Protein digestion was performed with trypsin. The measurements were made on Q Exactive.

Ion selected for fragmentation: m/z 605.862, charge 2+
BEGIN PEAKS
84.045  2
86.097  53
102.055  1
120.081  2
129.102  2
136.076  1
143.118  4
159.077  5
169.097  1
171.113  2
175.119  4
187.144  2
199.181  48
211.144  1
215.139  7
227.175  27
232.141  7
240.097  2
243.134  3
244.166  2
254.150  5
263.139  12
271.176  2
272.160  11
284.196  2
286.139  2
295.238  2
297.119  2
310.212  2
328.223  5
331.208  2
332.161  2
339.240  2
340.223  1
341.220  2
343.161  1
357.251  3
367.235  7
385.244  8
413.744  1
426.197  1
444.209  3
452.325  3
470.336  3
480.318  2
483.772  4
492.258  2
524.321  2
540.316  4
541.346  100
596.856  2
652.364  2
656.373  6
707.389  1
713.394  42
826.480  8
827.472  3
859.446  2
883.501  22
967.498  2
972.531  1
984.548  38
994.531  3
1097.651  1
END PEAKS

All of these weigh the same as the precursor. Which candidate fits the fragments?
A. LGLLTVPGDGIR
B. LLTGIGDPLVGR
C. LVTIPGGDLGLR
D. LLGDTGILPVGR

Answer: B, LLTGIGDPLVGR. Matched b and y fragment ions: 5 for A, 13 for B, 2 for C and 8 for D.

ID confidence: near certain, 99%
Identified fragments: 175.12 y1, 232.14 y2, 331.21 y3, 541.35 y5, 656.37 y6, 713.39 y7, 826.48 y8, 413.74 y8++, 883.50 y9, 984.55 y10, 227.18 b2, 328.22 b3, 385.24 b4, 524.32 y5-NH3, 483.77 y10-H2O++, 540.32 y11-H2O++, 310.21 b3-H2O, 367.24 b4-H2O, 480.32 b5-H2O, 652.36 b7-H2O, 199.18 a2, 357.25 a4, 596.86 precursor-H2O++, 143.12 internal GI-CO, 159.08 internal TG, 171.11 internal GI, 187.14 internal LT-CO, 211.14 internal PL, 215.14 internal LT, 254.15 internal LTG-H2O, 272.16 internal LTG, 286.14 internal IGD, 343.16 internal GIGD, 86.10 immonium L/I